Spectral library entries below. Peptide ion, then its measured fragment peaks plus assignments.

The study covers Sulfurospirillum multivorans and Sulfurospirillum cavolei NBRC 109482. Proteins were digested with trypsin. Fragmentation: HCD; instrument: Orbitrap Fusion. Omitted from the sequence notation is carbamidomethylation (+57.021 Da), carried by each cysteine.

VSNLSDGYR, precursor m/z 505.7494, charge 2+
101.27(14)
129.10(39)
136.08(28) immonium Y
141.10(34)
147.11(21)
157.06(13)
157.13(16)
158.09(20) y1-NH3
159.11(296) a2
169.10(27) b2-H2O
175.12(97) y1
183.11(22)
184.07(12) internal SN-H2O
185.06(16)
187.11(227) b2
191.12(41)
200.14(168) internal NL-CO
202.08(135) internal SN
219.11(25)
228.13(51) internal NL
270.15(22)
283.14(117) b3-H2O
297.16(12) internal SNL-H2O
298.14(14)
301.15(182) b3
315.17(44) internal SNL
321.16(16) y2-NH3
338.18(18) y2
355.68(13) y6^2
357.18(21)
360.17(12)
367.16(17)
369.21(16)
378.18(24) y3-NH3
385.17(17)
386.24(50) a4
395.16(13)
395.20(553) y3
395.67(23)
403.69(15) y7-H2O^2
414.24(25) b4
438.70(14)
493.20(21) y4-NH3
510.23(218) y4
550.30(18)
579.25(24) y5-H2O
580.24(28) y5-NH3
597.26(1000) y5
679.35(31)
692.34(16) y6-H2O
710.35(376) y6
720.33(41)
792.43(41)
806.38(17) y7-H2O
807.36(93) y7-NH3
824.39(589) y7
876.39(46)
893.41(77) y8-H2O
894.40(152) y8-NH3
896.44(15)
904.38(16)
911.42(665) y8
921.41(32)
922.39(76)
P(correct): 0.99

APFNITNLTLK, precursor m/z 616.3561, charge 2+
120.08(834) immonium F
129.10(188) y1-H2O
130.09(107) y1-NH3
136.08(36)
141.10(589) a2
147.11(304) y1
169.10(632) b2
173.45(170)
216.10(35) internal TN
217.10(118)
217.13(410) internal PF-CO
228.13(60) internal NI
234.12(40)
245.09(103)
245.13(249) internal PF
260.20(181) y2
262.12(249)
294.18(104)
298.15(53) b3-H2O
311.17(48) internal NIT-H2O
316.17(128) b3
329.18(65) internal NIT
359.17(310) internal PFN
361.24(203) y3
385.19(58)
407.27(61)
412.22(59)
413.18(70) b4-NH3
430.21(204) b4
430.23(37) internal TNLT
444.26(80)
472.26(86) internal PFNI
474.33(98) y4
498.27(57)
499.30(34)
515.30(113) a5
525.30(55)
543.29(96) b5
556.31(53)
572.32(125) y10-NH3^2
579.31(131)
580.84(668) y10^2
588.37(191) y5
593.84(41)
607.84(75) p-NH3^2
628.34(61)
689.42(849) y6
726.38(147)
727.42(37)
758.38(49) b7
784.49(35) y7-H2O
802.50(429) y7
854.44(40) b8-NH3
855.43(62)
899.52(71) y8-NH3
916.55(1000) y8
927.52(69)
969.47(130)
1045.60(47) y9-H2O
1046.59(71) y9-NH3
1063.62(897) y9
1074.58(71)
1084.52(39)
1160.67(59) y10
P(correct): 0.99